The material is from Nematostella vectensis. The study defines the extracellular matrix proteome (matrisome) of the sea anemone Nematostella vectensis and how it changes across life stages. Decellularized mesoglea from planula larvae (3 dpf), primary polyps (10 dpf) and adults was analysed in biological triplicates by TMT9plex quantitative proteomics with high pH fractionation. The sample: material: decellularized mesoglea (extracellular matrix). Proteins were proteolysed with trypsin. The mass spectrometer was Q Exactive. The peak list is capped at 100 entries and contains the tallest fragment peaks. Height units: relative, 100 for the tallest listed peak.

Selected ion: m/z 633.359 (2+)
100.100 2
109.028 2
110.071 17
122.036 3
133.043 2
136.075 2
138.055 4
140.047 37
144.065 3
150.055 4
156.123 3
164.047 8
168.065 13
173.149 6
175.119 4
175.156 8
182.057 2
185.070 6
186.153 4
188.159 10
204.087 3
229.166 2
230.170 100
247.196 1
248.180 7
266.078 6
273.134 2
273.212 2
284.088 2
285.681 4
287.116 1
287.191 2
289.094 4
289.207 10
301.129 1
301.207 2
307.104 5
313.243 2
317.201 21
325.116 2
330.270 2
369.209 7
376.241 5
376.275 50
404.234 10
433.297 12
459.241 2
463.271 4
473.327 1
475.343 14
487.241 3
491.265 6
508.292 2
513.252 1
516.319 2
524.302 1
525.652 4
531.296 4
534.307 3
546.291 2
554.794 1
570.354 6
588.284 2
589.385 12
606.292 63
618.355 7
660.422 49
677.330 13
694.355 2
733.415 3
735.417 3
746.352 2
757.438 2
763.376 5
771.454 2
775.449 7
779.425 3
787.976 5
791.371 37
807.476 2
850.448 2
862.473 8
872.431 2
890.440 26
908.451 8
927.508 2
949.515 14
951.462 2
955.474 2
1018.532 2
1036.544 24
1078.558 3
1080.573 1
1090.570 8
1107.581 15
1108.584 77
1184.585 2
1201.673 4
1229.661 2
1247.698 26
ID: [+229.1629]-SSSDANVK[+229.1629]
Certainty: high, 99%
PTMs: a TMT 6/10/11-plex tag on the N-terminus and a TMT 6/10/11-plex tag on K8; Chemical formula: C47[13C]8H94N12[15N]2O19; Cleavages seen: 7 of 7; Source protein: Uncharacterized protein (NEMVEDRAFT_v1g240326, A7RS57); Residues: 86-93; Observed mass: 1264.703 Da; Residues the ladder does not order: none
Interpreted peaks:
m/z 230.170: tag ion
m/z 289.207: a1
m/z 317.201: b1
m/z 376.241: a2
m/z 376.275: y1
m/z 404.234: b2
m/z 463.271: a3
m/z 475.343: y2
m/z 491.265: b3
m/z 588.284: b4-H2O
m/z 589.385: y3
m/z 606.292: b4
m/z 660.422: y4
m/z 677.330: b5
m/z 757.438: y5-H2O
m/z 763.376: a6
m/z 775.449: y5
m/z 791.371: b6
m/z 872.431: b7-H2O
m/z 890.440: b7
m/z 949.515: y7